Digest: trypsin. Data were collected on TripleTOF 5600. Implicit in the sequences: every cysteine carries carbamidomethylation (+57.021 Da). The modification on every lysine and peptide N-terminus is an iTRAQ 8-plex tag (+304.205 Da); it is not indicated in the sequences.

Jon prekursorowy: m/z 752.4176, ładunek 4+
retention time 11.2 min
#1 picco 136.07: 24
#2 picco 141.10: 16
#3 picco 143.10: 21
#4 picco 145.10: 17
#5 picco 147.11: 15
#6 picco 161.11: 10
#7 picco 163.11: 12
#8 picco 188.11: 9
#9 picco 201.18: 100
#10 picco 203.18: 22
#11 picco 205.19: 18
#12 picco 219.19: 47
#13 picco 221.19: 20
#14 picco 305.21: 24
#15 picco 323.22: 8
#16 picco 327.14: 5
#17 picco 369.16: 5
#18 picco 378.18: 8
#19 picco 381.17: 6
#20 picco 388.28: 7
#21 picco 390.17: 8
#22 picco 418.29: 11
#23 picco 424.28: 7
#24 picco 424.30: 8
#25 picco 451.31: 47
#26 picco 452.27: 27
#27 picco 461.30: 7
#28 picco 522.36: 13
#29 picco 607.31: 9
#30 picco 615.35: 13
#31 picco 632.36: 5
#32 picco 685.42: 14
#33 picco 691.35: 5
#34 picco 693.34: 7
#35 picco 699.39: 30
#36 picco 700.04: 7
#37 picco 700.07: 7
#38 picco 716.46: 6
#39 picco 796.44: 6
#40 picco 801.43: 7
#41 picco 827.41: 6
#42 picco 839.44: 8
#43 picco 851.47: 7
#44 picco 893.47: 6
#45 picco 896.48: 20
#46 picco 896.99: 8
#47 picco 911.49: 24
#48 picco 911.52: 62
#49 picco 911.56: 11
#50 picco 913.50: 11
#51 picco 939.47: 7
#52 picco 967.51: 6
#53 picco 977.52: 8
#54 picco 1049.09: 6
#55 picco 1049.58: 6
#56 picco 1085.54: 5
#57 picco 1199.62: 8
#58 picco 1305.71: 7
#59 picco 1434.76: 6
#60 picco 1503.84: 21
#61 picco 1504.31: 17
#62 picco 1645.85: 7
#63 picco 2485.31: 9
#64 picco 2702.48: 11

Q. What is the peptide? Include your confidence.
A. FYKEEEKNDPEYAK
Match probability: 99%
Not ruled out: none

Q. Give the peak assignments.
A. 136.07: Y immonium, 305.21: whole tag, 390.17: int PEY, 451.31: y1, 452.27: b1, 522.36: y2, 615.35: b2, 685.42: y3, 699.39: b9+++, 796.44: y4-H2O, 851.47: y9++, 911.52: y5, 1305.71: b5, 1434.76: b6, 1503.84: precursor++, 2485.31: b12

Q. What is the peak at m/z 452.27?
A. The m/z 452.27 peak is b1, meaning the first residue (F), charge 1+.